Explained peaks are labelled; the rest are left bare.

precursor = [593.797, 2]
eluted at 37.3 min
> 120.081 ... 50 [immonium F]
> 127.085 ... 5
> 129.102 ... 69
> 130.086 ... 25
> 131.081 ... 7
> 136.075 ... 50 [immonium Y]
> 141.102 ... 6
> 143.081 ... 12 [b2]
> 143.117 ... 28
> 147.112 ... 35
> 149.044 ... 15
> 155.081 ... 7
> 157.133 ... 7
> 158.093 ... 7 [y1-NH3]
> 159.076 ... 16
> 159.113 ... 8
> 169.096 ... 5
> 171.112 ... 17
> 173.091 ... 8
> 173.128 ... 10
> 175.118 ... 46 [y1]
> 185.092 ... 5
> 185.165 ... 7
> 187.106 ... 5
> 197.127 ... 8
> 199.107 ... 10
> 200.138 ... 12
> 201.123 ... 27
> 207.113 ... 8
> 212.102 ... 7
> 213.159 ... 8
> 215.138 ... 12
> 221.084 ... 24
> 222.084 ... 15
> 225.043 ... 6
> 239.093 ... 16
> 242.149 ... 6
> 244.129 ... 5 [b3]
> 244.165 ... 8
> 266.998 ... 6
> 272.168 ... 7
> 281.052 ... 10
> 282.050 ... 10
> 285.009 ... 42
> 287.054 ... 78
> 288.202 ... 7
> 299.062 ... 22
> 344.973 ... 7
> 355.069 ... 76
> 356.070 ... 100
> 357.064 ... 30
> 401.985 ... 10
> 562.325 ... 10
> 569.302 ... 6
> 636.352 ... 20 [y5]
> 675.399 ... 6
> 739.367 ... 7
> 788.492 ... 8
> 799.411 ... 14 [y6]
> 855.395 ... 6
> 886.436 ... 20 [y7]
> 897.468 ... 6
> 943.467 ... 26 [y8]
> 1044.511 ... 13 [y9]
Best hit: AATGSYSNLFR (prob. 0.99)
Elemental formula: C52H79N15O17; Calculated mass: 1185.5778 Da; Matched intensity: 23%; Backbone bonds with an ion: 6 of 10; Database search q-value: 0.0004; Measured neutral mass: 1185.579 Da; Stretches of unproven order: S7-F10

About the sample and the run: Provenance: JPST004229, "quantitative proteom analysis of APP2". This sample is of Arabidopsis thaliana origin. The protein sample was treated with trypsin for digestion. Recorded with HCD fragmentation (instrument: Orbitrap Exploris 480).